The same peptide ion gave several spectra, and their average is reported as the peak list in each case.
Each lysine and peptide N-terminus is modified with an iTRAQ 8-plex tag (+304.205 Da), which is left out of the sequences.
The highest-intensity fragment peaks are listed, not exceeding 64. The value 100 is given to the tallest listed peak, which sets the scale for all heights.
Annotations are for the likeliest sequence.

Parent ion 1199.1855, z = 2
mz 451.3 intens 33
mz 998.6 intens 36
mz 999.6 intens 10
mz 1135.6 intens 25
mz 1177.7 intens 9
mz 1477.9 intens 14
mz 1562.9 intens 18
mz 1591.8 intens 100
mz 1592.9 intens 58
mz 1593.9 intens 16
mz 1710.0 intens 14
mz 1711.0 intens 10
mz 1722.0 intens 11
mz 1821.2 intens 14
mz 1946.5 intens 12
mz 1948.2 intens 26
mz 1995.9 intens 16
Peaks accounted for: y1 = 451.3 | b6 = 998.6 | b6 isotope = 999.6 | b7 = 1135.6 | y10 = 1562.9 | b11 = 1591.8 | b11 isotope = 1592.9 | y11 = 1710.0 | y11 isotope = 1711.0
Best match: VGVQFYHDLIDELLK, 90%
Modified residues: only the fixed ones
Elemental formula: C98[13C]14H177N25[15N]2O30
Theoretical neutral mass: 2396.3565 Da
Protein match: Beta-D-glucopyranosyl abscisate beta-glucosidase (BGLU18, Q9SE50)
Stretches of unproven order: V1-Q4, D8-D11, E12-L14

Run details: Taxonomy: Arabidopsis thaliana. Spectra were acquired by CID fragmentation. Fragments were measured at unit resolution, so match them within 0.5 m/z.